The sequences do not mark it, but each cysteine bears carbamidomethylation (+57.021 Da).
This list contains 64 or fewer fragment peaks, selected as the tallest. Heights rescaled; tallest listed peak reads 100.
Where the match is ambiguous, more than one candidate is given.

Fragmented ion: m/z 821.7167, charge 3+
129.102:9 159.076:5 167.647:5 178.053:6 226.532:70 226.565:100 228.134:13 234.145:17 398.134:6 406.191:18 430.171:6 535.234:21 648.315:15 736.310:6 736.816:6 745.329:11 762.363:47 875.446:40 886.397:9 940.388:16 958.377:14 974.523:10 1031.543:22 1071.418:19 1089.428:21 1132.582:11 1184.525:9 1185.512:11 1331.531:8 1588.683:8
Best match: EGNDLYHEMIETGVINLEGDSK
Estimated probability: 0.99
Modifications: none
Calculated monoisotopic mass: 2462.1271 Da
Matched intensity: 66%
Residues whose order the peaks leave open: E1-E8, I10-E11, G19-D20, S21-K22
Interpreted peaks:
129.102 9 y1-H2O
159.076 5 a2
167.647 5 ?
178.053 6 ?
226.532 70 ?
226.565 100 ?
228.134 13 internal IN
234.145 17 y2
398.134 6 b4-H2O
406.191 18 y4
430.171 6 internal YHE
535.234 21 y5
648.315 15 y6
736.310 6 b13-H2O++
736.816 6 b13-NH3++
745.329 11 b13++
762.363 47 y7
875.446 40 y8
886.397 9 ?
940.388 16 b8-H2O
958.377 14 b8
974.523 10 y9
1031.543 22 y10
1071.418 19 b9-H2O
1089.428 21 b9
1132.582 11 y11
1184.525 9 b10-H2O
1185.512 11 b10-NH3
1331.531 8 b11
1588.683 8 b14

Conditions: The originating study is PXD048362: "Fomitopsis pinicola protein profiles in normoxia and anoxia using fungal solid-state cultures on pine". Origin (species): Fomitopsis pinicola. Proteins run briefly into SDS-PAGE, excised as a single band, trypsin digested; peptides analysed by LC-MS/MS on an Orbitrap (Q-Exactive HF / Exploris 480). Cleavage enzyme: trypsin. Which instrument? Orbitrap Exploris 480.